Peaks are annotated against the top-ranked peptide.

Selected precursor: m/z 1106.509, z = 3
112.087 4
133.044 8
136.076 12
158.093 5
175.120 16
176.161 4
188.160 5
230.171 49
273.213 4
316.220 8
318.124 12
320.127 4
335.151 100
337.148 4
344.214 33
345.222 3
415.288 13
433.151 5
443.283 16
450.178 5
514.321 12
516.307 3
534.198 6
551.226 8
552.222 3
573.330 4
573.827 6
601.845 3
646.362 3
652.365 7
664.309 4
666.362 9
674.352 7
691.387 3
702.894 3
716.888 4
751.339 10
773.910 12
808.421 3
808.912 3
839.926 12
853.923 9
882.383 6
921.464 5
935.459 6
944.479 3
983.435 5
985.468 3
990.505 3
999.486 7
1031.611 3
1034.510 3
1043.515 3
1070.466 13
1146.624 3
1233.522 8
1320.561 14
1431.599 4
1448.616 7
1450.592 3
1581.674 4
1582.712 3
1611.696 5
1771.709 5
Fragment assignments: y1 +R = 175.120, y2 +C(+57.02) = 335.151, y3 +D = 450.178, y4 +T = 551.226, y5 +I = 664.309, y6 +S = 751.339, y7 +M = 882.383, y8 +T = 983.435, y9 +S = 1070.466, y10 +Y = 1233.522, y11 +S = 1320.561, y12 +Q = 1448.616, y13 +Y = 1611.696, y14 +C(+57.02) = 1771.709, b1 +(+229.16)-N = 344.214, b2 +V = 443.283, b3 +A = 514.321, b4 +C(+57.02) = 674.352, b5 +K(+229.16) = 1031.611, b5^2 = 516.307, b6^2 +N(+0.98) = 573.827, b8^2 +GQ = 666.362, b9^2 +T = 716.888, b10^2 +N = 773.910, b11^2 +C(+57.02) = 853.923, b12^2 +Y = 935.459, b13^2 +Q = 999.486, y1-17 = 158.093, y2-17 = 318.124, y3-17 = 433.151, y4-17 = 534.198, y12-17 = 1431.599, a1 = 316.220, a2 = 415.288, internal STM = 320.127, immonium R-17 = 112.087, immonium C(cam) = 133.044, immonium Y = 136.076, whole tag = 230.171
Best candidate: (+229.16)-NVAC(+57.02)K(+229.16)N(+0.98)GQTNC(+57.02)YQSYSTMSITDC(+57.02)R, 70%; (+229.16)-NVAC(+57.02)K(+229.16)NGQ(+0.98)TNC(+57.02)YQSYSTMSITDC(+57.02)R, 25%
The site of the modification is ambiguous.
Organism: Bos taurus

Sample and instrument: The origin of the sample is Mus musculus. 4xS1m aptamer RNA affinity pulldown from cryomilled lysates, RNase A elution, reduction/alkylation, trypsin digestion, C18 desalting, TMT 6plex labelling; nano-UPLC C18 180 min gradient, Orbitrap Elite data-dependent top-15 HCD. The sample: strain: C3H/10T1/2; material: cell lysate; extract: 4xS1m aptamer RNA pulldown, RNase A eluate. The protein sample was treated with trypsin for digestion. MS instrument: LTQ Orbitrap Elite | fragmentation: HCD.